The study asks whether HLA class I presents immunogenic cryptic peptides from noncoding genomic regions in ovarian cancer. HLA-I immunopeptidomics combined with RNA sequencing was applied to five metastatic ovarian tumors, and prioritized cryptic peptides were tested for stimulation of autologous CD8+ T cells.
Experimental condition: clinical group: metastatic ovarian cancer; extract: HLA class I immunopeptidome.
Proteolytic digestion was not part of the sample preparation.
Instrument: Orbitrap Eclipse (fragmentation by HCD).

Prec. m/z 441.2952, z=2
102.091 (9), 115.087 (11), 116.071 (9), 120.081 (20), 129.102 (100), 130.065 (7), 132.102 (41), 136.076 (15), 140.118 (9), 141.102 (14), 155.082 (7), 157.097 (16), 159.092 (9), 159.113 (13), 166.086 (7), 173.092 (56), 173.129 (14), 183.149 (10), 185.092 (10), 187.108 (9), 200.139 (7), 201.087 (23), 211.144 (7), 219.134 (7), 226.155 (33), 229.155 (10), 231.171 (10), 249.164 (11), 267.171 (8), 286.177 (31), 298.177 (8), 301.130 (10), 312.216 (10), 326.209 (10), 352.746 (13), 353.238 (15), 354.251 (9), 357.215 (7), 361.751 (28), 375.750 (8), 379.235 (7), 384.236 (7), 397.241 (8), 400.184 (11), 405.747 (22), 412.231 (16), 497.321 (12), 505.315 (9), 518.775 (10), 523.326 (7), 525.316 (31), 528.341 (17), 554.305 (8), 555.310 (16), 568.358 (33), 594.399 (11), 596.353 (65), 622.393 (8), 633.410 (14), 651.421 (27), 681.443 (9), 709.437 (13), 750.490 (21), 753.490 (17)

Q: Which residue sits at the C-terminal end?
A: Leucine or isoleucine [L/I].

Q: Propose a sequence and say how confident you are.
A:
- KPKPLSVL: almost certain

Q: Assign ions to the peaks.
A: y1 +L (132.102); y2 +V (231.171); y5 +PLS (528.341); y7 +PK (753.490); b2 +KP (226.155); b3 +K (354.251); b6 +PLS (651.421); b7 +V (750.490); b7++ (375.750); b6-H2O (633.410)

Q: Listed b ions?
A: b2, b3, b6 and b7.